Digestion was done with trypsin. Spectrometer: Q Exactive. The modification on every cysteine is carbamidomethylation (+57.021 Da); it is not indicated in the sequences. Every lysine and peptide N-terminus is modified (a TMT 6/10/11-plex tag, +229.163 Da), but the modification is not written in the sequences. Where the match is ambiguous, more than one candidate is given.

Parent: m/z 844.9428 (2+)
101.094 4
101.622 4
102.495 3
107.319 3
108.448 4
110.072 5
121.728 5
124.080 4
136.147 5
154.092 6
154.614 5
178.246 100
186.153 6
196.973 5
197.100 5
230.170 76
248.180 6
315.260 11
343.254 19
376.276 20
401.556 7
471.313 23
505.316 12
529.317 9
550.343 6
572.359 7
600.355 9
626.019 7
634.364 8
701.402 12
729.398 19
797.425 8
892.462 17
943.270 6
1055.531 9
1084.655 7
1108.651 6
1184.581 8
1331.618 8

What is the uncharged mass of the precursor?
The m/z less the proton mass (1.00728), all multiplied by 2, is 1687.871 Da.

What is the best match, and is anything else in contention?
LQEEYYEEK, near certain, 99%

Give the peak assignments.
| m/z | ion |
|---|---|
| 230.170 | intact tag |
| 471.313 | b2 |
| 376.276 | y1 |
| 343.254 | b1 |
| 729.398 | b4 |
| 892.462 | b5 |
| 505.316 | y2 |
| 701.402 | a4 |
| 315.260 | a1 |
| 1055.531 | b6 |
| 600.355 | b3 |
| 634.364 | y3 |
| 797.425 | y4 |
| 572.359 | a3 |

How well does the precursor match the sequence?
Calculation gives m/z 844.9428, hence an error of 0.0 ppm.

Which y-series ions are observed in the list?
y1, y2, y3 and y4.

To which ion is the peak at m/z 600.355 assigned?
Identity of m/z 600.355: b3 - the first 3 residues (LQE), charge 1+.

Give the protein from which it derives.
B-cell CLL/lymphoma 9-like protein (BCL9L, Q86UU0), residues 523 to 531.